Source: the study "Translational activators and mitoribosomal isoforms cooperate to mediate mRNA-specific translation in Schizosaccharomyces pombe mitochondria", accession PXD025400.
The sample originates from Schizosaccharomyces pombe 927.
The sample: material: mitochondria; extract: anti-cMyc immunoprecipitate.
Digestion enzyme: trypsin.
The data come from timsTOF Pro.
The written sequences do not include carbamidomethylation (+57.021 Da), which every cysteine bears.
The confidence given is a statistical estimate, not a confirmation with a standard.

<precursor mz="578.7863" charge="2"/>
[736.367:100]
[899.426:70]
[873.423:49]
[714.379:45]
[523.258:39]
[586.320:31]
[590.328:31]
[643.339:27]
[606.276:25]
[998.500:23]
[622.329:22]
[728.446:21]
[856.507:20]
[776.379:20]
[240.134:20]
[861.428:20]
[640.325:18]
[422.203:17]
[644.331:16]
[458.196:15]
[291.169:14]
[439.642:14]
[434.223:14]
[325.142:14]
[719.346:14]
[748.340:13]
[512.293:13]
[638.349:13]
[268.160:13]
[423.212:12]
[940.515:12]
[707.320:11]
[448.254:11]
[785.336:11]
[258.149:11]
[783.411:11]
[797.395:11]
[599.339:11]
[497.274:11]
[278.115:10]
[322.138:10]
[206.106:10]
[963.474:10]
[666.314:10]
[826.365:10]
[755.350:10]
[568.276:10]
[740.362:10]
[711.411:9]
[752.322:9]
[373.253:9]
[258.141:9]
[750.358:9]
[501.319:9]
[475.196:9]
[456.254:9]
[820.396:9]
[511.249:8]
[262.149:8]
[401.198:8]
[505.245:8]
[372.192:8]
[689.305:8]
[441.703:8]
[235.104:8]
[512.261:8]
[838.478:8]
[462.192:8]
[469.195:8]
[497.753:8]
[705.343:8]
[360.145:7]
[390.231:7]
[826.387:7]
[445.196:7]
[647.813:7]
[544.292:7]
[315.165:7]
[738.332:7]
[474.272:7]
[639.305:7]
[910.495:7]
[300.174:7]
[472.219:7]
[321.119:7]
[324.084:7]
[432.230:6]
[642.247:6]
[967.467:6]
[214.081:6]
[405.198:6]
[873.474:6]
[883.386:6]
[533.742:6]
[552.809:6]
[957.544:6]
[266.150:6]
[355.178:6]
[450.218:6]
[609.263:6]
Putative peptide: GTVYNVTMGSK, very high, 99%
PTMs: none | Elemental formula: C49H81N13O17S | Calculated mass: 1155.5594 Da | Backbone bonds with an ion: 7 of 10 | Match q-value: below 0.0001 | Protein match: Cytochrome P450 regulator dap1 (dap1, O13995) | Taxon: Schizosaccharomyces pombe | Observed mass: 1155.558 Da | Order not shown by the fragments: G1-T2, G9-K11
Peak assignments: {"291.169": "y3+ +GSK", "422.203": "y4+ +M", "523.258": "y5+ +T", "622.329": "y6+ +V", "736.367": "y7+ +N", "899.426": "y8+ +Y", "450.218": "y8++", "998.500": "y9+ +V", "258.149": "b3+ +GTV", "505.245": "y5-H2O+", "719.346": "y7-NH3+", "441.703": "y8-NH3++", "240.134": "b3-H2O+", "315.165": "int(NVT)"}